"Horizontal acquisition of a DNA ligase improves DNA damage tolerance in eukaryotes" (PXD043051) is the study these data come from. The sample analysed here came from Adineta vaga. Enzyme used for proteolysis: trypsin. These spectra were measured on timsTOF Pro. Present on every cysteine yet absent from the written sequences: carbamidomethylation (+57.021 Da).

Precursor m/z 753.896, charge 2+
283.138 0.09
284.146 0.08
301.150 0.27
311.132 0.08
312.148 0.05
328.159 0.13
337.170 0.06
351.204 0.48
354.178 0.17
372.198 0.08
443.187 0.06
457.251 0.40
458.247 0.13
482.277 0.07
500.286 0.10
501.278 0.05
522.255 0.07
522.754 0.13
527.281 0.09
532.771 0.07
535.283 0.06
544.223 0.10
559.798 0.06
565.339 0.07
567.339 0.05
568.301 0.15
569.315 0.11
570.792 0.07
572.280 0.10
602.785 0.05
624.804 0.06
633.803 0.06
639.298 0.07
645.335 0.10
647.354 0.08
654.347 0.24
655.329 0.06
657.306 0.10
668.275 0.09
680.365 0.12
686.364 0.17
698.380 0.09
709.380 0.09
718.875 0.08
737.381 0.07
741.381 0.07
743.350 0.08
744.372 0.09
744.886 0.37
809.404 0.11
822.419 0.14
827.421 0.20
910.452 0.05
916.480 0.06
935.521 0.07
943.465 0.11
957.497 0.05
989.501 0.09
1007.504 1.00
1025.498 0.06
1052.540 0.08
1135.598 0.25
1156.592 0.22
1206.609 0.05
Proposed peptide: AQTAKPTEDTIFGK - 99%
Modified residues: none
Chemical formula: C66H107N17O23
Calculated monoisotopic mass: 1505.7726 Da
Bond coverage: 10 of 13
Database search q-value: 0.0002
Measured neutral mass: 1505.777 Da
Peak assignments: 283.138 -> b3-H2O, 301.150 -> b3, 351.204 -> y3, 354.178 -> b4-H2O, 482.277 -> b5-H2O, 500.286 -> b5, 522.255 -> b10++, 544.223 -> PTEDT internal, 559.798 -> y10-NH3++, 565.339 -> y5, 568.301 -> y10++, 645.335 -> y12-H2O++, 654.347 -> y12++, 657.306 -> PTEDTI internal, 680.365 -> y6, 698.380 -> b7, 709.380 -> y13-H2O++, 744.886 -> p-H2O++, 809.404 -> y7, 827.421 -> b8, 910.452 -> y8, 989.501 -> y9-H2O, 1007.504 -> y9, 1025.498 -> b10-H2O, 1135.598 -> y10, 1156.592 -> b11